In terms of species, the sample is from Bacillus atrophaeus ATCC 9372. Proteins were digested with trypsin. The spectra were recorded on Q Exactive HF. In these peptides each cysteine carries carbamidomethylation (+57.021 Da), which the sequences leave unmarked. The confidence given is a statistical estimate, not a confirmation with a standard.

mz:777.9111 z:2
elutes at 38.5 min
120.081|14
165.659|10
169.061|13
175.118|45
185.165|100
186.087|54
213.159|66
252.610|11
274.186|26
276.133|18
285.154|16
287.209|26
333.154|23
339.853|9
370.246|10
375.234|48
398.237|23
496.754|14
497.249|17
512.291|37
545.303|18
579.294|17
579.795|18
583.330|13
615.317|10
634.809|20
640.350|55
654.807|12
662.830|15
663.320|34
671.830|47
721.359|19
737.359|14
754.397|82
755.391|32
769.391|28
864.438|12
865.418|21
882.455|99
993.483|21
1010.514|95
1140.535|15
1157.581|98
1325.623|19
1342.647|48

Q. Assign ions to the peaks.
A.
mz,ion
120.08,F immonium
175.12,y1+
185.17,a2+
186.09,internal GQ
213.16,b2+
274.19,y2+
276.13,internal QF
285.15,internal VGQ
333.15,internal GQF
370.25,a4+
375.23,y3+
398.24,b4+
496.75,y9-H2O++
497.25,y9-NH3++
512.29,y4+
545.30,b5+
579.29,y10++
579.80,y10++ isotope
583.33,y5+
634.81,y11-NH3++
640.35,y6+
662.83,y12-H2O++
663.32,y12-NH3++
671.83,y12++
721.36,y13++
737.36,y7-NH3+
754.40,y7+
769.39,precursor-NH3++
864.44,y8-H2O+
865.42,y8-NH3+
882.46,y8+
993.48,y9-NH3+
1010.51,y9+
1140.54,y10-NH3+
1157.58,y10+
1325.62,y12-NH3+
1342.65,y12+

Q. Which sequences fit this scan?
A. LVGQFQQNGAHTVR
Confidence: 99%
Could also be: n/a

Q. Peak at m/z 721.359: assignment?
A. The ion y13++ gives the peak at m/z 721.359; it corresponds to the last 13 residues (VGQFQQNGAHTVR), charge 2+.